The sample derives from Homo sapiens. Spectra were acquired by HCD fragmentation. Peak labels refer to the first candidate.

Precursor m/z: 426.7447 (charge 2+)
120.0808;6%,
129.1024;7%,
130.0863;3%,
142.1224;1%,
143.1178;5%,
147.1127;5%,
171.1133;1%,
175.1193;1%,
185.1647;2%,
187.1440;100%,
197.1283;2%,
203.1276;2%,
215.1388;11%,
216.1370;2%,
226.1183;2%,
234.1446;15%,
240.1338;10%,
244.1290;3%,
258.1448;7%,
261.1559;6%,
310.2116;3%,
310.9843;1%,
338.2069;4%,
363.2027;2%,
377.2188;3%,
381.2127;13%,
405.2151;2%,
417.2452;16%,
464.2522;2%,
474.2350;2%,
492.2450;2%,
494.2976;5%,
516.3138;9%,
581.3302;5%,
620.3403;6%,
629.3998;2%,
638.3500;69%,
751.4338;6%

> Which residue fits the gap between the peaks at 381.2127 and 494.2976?
The gap equals 113.0849 and corresponds to leucine or isoleucine (L/I), which has a residue mass of 113.0841.

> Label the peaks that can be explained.
147.1127 y1; 234.1446 y2; 381.2127 y3; 494.2976 y4; 581.3302 y5; 638.3500 y6; 751.4338 y7; 215.1388 b2; 129.1024 y1-H2O; 130.0863 y1-NH3; 216.1370 y2-H2O; 363.2027 y3-H2O; 620.3403 y6-H2O; 197.1283 b2-H2O; 187.1440 a2; 143.1178 int LG-CO; 171.1133 int LG; 240.1338 int LGS-H2O; 258.1448 int LGS; 405.2151 int GSLF; 120.0808 imm. F

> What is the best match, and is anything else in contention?
TLGSLFSK
Probability correct: 99%